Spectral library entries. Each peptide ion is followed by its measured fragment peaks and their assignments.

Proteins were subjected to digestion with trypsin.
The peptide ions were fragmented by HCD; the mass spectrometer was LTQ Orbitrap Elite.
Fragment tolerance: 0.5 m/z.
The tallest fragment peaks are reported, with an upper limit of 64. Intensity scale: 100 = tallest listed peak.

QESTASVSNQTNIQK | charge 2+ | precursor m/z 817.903
147.1  14 y1,
213.1  11,
230.2  20 a2,
240.0  18 b2-H2O,
241.0  21,
242.2  11,
258.1  56 b2,
275.2  16 y2,
327.2  14 b3-H2O,
328.2  14 b3-NH3,
329.1  8,
345.2  11 b3,
357.0  9,
384.2  9,
388.4  10 y3,
393.1  25,
401.1  8,
410.2  8,
411.1  55,
412.1  11,
426.2  8,
428.2  16 b4-H2O,
429.2  19 b4-NH3,
481.3  9,
482.3  19,
483.3  11,
499.1  13,
500.2  14 b5-NH3,
502.3  12 y4,
551.2  8,
554.2  8,
568.3  10,
569.2  11,
570.5  8,
586.3  20 b6-H2O,
587.3  11,
603.4  17 y5,
604.3  11 b6,
667.4  8,
668.3  8,
685.3  16 b7-H2O,
714.4  10 y6-NH3,
731.5  14 y6,
800.5  21,
809.2  65 precursor-H2O^2+,
809.9  34,
845.5  17 y7,
915.5  10,
932.5  100 y8,
933.5  30 y8 iso1,
934.6  14,
1031.6  16 y9,
1032.7  13 y9 iso1,
1033.6  8,
1118.7  58 y10,
1119.7  34 y10 iso1,
1120.6  8,
1189.7  20 y11,
1190.8  17 y11 iso1,
1290.7  18 y12,
1291.7  9 y12 iso1,
1360.7  10 b13 or y13-NH3,
1377.8  19 y13,
1378.7  25
P(correct): 99%

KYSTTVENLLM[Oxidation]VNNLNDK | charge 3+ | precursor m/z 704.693
185.1  16,
229.1  17,
244.1  22 y2-H2O,
376.2  31 y3,
450.4  21,
462.4  32 b8^2+ or b4-H2O,
482.6  25,
483.5  16,
489.3  22 y4,
499.9  19,
518.7  17 b9^2+,
519.4  23,
538.9  33 y9^2+,
580.9  18,
587.5  16,
596.1  16,
598.8  37,
603.3  21 y5,
604.5  18,
639.2  16,
640.4  32,
651.6  16,
667.3  16,
676.1  70,
677.6  29,
678.6  19,
680.4  19 b6,
681.4  17,
683.7  61,
690.4  35,
691.3  16,
699.5  21,
717.4  69 y6,
718.3  29 y6 iso1,
749.6  84,
750.4  16,
803.5  17 b14-H2O^2+,
809.5  19 b7,
810.4  16,
816.5  62 y7,
817.6  33 y7 iso1,
842.6  68,
843.5  42,
898.5  20,
899.5  24,
900.6  20,
906.8  50,
907.6  16,
917.5  25,
923.5  77 b8,
924.5  41 b8 iso1,
925.5  17,
950.4  16,
962.1  19,
963.5  100 y8,
964.5  65 y8 iso1,
965.5  29,
971.2  37,
1036.6  70 b9,
1037.6  52 b9 iso1,
1076.6  25 y9,
1077.6  20 y9 iso1,
1149.7  16 b10,
1150.7  20
P(correct): 99%

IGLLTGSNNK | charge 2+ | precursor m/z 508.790
110.1  6,
120.1  5,
126.1  5,
129.0  22 y1-H2O,
130.1  10,
143.2  6 a2,
147.2  12 y1,
159.0  6,
171.1  30 b2,
187.1  5,
199.1  12,
204.2  5,
215.2  6,
227.1  10,
239.1  12,
261.2  10 y2,
284.2  47 b3,
285.2  9,
358.3  10 y7-H2O^2+ or y3-NH3,
367.3  12 y7^2+,
369.3  14 a4,
375.2  10 y3,
378.0  16,
385.2  8,
396.3  5,
397.4  5 b4,
414.9  24 y8-H2O^2+,
416.0  5,
433.8  5,
442.5  8,
443.3  12 y9-H2O^2+,
451.0  8,
460.1  5,
462.3  5 y4,
465.2  7,
469.3  6,
470.3  5,
475.4  5,
478.1  6,
480.3  6 b5-H2O,
487.3  7,
489.3  5,
490.2  6,
491.1  15,
499.2  5,
500.0  15 precursor-H2O^2+,
519.2  38 y5,
520.2  9 y5 iso1,
525.1  5,
584.9  5,
603.2  5 y6-NH3,
618.3  6,
620.3  100 y6,
621.3  25 y6 iso1,
715.4  7 y7-H2O,
733.5  51 y7,
734.4  15 y7 iso1,
755.4  5,
846.5  16 y8,
847.5  9 y8 iso1,
886.5  6 y9-NH3,
887.5  5,
903.5  51 y9,
904.5  19 y9 iso1
P(correct): 99%